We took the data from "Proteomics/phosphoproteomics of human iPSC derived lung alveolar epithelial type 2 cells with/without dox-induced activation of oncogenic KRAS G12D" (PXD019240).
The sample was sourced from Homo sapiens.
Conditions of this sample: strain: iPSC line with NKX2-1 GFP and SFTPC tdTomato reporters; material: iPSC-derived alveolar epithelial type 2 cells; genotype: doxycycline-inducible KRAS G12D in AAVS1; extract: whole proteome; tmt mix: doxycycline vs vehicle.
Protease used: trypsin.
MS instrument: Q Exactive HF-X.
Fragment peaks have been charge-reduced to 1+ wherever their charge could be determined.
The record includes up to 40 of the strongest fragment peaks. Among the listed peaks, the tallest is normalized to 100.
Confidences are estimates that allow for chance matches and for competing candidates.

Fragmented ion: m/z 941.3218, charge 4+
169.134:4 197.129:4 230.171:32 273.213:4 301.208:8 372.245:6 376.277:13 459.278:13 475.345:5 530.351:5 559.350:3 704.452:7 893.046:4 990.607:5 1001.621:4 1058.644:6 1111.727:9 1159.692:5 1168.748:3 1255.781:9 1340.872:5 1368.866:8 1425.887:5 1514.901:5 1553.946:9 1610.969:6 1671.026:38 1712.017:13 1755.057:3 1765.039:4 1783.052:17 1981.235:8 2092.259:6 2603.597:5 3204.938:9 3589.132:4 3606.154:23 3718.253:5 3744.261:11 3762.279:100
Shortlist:
- [TMT6plex]-AASVPVK[TMT6plex]GSLGQGTAPVLPGK[TMT6plex]TGPTVTQVK[TMT6plex], 99%
Calculated mass: 3761.2590 Da | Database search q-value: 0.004 | Observed mass: 3761.258 Da | Order not fixed by the main ion series: P5-K7, P16-L18, P19-K21, P24-V26, T27-Q28
Fragment assignments: 3762.279: precursor | 1671.026: y12 | 230.171: intact tag | 1783.052: b15 | 459.278: b3 | 376.277: y1 | 1712.017: b14 | 1553.946: b12 | 1255.781: b9 | 3204.938: y26 | 1111.727: b7 | 301.208: b1 | 1368.866: b10 | 704.452: y4 | 2092.259: b18 | 372.245: b2 | 1058.644: y8 | 1610.969: b13 | 475.345: y2 | 2603.597: b21 | 1340.872: a10 | 1425.887: b11 | 1159.692: y9 | 1765.039: b15-H2O | 197.129: internal VP | 273.213: a1 | 1001.621: y7 | 169.134: internal VP-CO | 1755.057: a15 | 1168.748: b8